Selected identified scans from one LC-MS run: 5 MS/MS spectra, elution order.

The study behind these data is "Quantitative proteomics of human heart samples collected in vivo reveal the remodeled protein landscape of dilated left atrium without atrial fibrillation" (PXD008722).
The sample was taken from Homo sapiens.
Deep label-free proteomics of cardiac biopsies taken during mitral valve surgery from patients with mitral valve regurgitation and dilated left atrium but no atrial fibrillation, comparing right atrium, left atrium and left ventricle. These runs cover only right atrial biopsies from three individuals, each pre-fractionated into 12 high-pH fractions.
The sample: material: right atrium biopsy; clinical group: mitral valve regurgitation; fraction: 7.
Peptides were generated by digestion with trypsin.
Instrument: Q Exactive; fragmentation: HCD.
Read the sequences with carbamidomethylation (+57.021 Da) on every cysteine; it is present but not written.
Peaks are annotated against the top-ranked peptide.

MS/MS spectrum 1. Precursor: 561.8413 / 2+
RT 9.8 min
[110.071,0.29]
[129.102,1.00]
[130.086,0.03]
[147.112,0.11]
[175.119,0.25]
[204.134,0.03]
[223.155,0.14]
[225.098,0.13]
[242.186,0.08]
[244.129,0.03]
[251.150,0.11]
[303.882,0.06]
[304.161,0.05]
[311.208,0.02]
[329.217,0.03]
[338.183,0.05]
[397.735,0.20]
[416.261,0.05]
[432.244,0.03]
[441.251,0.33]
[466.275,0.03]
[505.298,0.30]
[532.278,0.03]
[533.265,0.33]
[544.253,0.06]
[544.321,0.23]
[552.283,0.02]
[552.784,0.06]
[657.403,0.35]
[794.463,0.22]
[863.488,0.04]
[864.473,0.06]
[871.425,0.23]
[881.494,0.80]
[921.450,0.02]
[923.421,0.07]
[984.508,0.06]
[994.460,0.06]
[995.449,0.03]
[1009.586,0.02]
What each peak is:
ion	m/z
y7	881.494
y5	657.403
y7^2	441.251
y8^2	505.298
immonium H	110.071
y1	175.119
y4	544.321
y6	794.463
y6^2	397.735
HI-CO internal	223.155
SH internal	225.098
HI internal	251.150
b2	242.186
y7-NH3	864.473
y3	416.261
SHI internal	338.183
y7-H2O	863.488
y7-H2O^2	432.244
b3	329.217
b4	466.275
y8	1009.586
b3-H2O	311.208
Leading candidate: IKSHIQQLR
How sure: 99%
Competing matches: none
Mods: none | Chemical formula: C49H87N17O13 | Backbone bonds with an ion: 7 of 8 | Neutral mass: 1121.668 Da

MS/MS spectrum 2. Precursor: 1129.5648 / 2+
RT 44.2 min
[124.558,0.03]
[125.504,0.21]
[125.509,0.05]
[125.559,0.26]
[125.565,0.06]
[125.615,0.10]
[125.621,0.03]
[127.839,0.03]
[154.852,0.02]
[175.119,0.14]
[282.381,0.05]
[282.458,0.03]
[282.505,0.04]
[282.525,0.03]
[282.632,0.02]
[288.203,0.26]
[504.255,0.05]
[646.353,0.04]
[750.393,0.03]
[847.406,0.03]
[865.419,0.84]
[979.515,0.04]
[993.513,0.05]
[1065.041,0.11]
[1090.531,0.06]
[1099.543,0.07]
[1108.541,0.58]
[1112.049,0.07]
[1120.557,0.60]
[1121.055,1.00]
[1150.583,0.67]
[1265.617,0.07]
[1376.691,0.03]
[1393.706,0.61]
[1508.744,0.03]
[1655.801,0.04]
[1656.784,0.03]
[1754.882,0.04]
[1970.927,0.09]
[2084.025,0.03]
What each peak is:
ion	m/z
prec-NH3^2	1121.055
b7	865.419
y11	1150.583
y13	1393.706
prec-H2O^2	1120.557
b9	1108.541
y2	288.203
y1	175.119
y19^2	1065.041
b18	1970.927
y12	1265.617
b9-H2O	1090.531
b4	504.255
b8	993.513
y15	1655.801
y6	646.353
y16	1754.882
y9	979.515
y14	1508.744
b6	750.393
b19	2084.025
b7-H2O	847.406
y13-NH3	1376.691
Leading candidate: EAFRVFDKDGNGYISAAELR
How sure: 99%
Competing matches: none
Mods: none | Chemical formula: C100H152N28O32 | Backbone bonds with an ion: 11 of 19 | Neutral mass: 2257.115 Da

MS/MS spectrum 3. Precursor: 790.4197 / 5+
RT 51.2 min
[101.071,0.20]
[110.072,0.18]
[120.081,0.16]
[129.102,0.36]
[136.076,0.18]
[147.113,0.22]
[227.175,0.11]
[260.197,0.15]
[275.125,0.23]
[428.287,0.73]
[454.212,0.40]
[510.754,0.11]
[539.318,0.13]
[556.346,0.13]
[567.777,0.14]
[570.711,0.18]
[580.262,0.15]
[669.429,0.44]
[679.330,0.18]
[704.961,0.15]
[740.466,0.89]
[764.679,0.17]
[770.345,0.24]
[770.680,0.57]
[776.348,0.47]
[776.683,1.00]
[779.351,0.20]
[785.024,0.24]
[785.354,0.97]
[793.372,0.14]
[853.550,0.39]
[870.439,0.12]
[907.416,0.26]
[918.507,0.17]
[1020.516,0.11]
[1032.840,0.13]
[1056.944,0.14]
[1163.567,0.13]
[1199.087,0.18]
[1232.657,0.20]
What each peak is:
ion	m/z
y7	740.466
y4	428.287
b7-NH3	776.348
y6	669.429
b8^2	454.212
y8	853.550
y1-H2O	129.102
b8	907.416
b2	275.125
y1	147.113
immonium Q	101.071
b6	679.330
immonium Y	136.076
immonium H	110.072
y2	260.197
b5	580.262
b10^2	567.777
b7	793.372
y5-NH3	539.318
y5	556.346
b9^2	510.754
Leading candidate: HHAAYVNNLNVTEEKYQEALAKGDVTAQIALQPALK
How sure: 90%
Competing matches: none
Mods: none | Chemical formula: C175H279N49O55 | Backbone bonds with an ion: 14 of 35 | Neutral mass: 3947.062 Da

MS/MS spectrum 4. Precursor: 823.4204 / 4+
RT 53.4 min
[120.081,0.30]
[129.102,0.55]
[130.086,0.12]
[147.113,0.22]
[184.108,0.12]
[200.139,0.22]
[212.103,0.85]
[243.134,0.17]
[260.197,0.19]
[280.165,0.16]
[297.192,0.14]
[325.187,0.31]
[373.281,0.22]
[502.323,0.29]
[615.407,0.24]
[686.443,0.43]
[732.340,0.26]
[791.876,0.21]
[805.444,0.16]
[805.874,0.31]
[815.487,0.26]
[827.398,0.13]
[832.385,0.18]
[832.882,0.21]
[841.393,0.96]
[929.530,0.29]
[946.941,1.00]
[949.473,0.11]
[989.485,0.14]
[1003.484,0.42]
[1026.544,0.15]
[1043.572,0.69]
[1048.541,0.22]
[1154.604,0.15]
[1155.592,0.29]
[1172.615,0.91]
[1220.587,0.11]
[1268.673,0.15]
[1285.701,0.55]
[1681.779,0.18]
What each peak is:
ion	m/z
b19^2	946.941
b17^2	841.393
y10	1172.615
PN internal	212.103
y9	1043.572
y11	1285.701
y1-H2O	129.102
y6	686.443
b20^2	1003.484
b16^2	805.874
PNI internal	325.187
immonium F	120.081
y8	929.530
y4	502.323
y10-NH3	1155.592
y7	815.487
b15^2	732.340
y5	615.407
y3	373.281
y1	147.113
b2	200.139
b10	1048.541
b17-NH3^2	832.882
y2	260.197
b17-H2O^2	832.385
b17	1681.779
LE internal	243.134
y14^2	805.444
y11-NH3	1268.673
y9-NH3	1026.544
y10-H2O	1154.604
PN-CO internal	184.108
y1-NH3	130.086
b9	949.473
b12	1220.587
Leading candidate: AKYGKDATNVGDEGGFAPNILENNEALELLK
How sure: 99%
Competing matches: none
Mods: none | Chemical formula: C144H228N38O50 | Backbone bonds with an ion: 19 of 30 | Neutral mass: 3289.652 Da

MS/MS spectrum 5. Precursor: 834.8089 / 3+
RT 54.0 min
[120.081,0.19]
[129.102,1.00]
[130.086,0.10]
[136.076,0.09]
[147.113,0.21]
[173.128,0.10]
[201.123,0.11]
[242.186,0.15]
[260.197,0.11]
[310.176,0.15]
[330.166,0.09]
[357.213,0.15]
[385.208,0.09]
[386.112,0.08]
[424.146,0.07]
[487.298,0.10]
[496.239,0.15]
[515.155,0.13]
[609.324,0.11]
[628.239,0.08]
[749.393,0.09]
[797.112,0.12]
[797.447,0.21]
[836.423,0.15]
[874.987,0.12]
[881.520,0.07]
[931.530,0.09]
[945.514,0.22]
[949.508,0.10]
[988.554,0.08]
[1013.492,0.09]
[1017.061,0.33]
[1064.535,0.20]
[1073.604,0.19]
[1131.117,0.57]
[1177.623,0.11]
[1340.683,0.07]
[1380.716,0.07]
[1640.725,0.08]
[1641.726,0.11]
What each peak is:
ion	m/z
y1-H2O	129.102
y20^2	1131.117
y18^2	1017.061
y21^3+i	797.447
y1	147.113
y19^2	1073.604
immonium F	120.081
b2	242.186
b3	357.213
y21^3	797.112
y15^2	874.987
y2	260.197
y1-NH3	130.086
y16^2	931.530
y17^2	988.554
y12	1380.716
Leading candidate: LKDLGNLVLRPFGLSTENFQIK
How sure: 90%
Competing matches: none
Mods: none | Chemical formula: C115H188N30O32 | Backbone bonds with an ion: 10 of 21 | Neutral mass: 2501.405 Da